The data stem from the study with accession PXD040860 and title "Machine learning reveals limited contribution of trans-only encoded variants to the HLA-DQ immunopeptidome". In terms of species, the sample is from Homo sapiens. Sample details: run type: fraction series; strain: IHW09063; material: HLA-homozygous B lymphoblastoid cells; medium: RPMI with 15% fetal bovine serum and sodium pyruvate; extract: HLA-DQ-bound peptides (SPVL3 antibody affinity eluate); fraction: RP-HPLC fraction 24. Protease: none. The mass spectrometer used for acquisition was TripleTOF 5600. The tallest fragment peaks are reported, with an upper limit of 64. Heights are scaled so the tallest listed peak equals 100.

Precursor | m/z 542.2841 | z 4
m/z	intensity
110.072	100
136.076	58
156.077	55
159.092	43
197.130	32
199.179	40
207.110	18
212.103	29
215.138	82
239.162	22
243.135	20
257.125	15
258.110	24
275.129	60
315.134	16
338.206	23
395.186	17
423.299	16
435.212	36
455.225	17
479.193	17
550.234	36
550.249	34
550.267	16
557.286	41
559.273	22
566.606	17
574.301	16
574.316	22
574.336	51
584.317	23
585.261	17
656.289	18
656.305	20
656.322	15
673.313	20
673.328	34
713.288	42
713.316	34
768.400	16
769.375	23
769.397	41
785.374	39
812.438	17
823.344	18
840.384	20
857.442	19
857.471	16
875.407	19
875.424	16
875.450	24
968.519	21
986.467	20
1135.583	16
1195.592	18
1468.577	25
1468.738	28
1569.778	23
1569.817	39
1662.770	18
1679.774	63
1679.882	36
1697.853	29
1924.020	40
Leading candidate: ELLIQTATRDLAQYDAAHH
ID confidence: fairly confident, 90%
Molecular formula: C94H148N28O31
Precursor mass error: +9.6 ppm
Intensity explained: 45%
Backbone bonds with an ion: 8 of 18
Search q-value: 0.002
Source protein: Nucleobindin-1 (NUCB1, Q02818)
Taxon: Homo sapiens
Measured neutral mass: 2165.107 Da
Fragment ions:
| m/z | ion |
|---|---|
| 110.072 | imm H |
| 136.076 | imm Y |
| 156.077 | y(1) |
| 215.138 | a(2) |
| 243.135 | b(2) |
| 258.110 | int. DAA |
| 275.129 | y(2)-H2O |
| 338.206 | b(3)-H2O |
| 435.212 | y(4) |
| 550.234 | y(5) |
| 566.606 | y(15)+++ |
| 713.288 | y(6) |
| 785.374 | y(14)++ |
| 823.344 | y(7)-H2O |
| 840.384 | y(15)-H2O++ |
| 857.442 | b(15)-H2O++ |
| 1468.738 | y(13) |
| 1569.778 | y(14) |
| 1679.774 | y(15)-H2O |
| 1697.853 | y(15) |
| 1924.020 | y(17) |